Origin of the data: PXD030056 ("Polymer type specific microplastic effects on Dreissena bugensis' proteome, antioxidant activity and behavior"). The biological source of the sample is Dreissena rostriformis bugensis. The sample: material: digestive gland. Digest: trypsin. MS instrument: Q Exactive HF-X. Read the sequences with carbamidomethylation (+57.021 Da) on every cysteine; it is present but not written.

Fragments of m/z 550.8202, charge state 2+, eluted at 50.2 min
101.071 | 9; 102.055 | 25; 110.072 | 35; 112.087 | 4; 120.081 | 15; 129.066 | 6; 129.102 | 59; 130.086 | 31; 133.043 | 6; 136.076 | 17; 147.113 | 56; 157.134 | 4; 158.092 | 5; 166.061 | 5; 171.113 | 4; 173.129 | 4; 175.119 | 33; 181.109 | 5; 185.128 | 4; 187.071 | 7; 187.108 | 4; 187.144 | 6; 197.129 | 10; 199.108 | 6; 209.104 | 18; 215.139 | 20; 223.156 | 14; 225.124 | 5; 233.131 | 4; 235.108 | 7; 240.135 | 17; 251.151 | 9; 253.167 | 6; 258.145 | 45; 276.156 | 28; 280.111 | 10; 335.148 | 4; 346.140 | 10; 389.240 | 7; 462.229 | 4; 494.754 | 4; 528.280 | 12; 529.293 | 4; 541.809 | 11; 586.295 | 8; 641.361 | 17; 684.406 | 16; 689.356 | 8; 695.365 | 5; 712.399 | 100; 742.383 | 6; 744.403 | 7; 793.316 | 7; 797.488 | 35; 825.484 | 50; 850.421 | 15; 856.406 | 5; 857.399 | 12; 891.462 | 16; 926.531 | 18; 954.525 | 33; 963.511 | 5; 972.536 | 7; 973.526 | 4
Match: LREELAIEK
Estimated confidence: near certain, 98%
Mass error: +1.9 ppm; Matched intensity: 58%; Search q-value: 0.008; Measured neutral mass: 1099.626 Da; Residues whose order the peaks leave open: L1-E4
Annotation: y1 +K 147.113 | y2 +E 276.156 | y3 +I 389.240 | b4 528.280 | b5 +L 641.361 | b6 +A 712.399 | b7 +I 825.484 | b8 +E 954.525 | y1-H2O 129.102 | y1-NH3 130.086 | y2-H2O 258.145 | b2-NH3 253.167 | a6 684.406 | a7 797.488 | a8 926.531 | precursor-H2O 2+ 541.809 | LA-CO internal 157.134 | LA internal 185.128 | E immonium 102.055 | R-NH3 immonium 112.087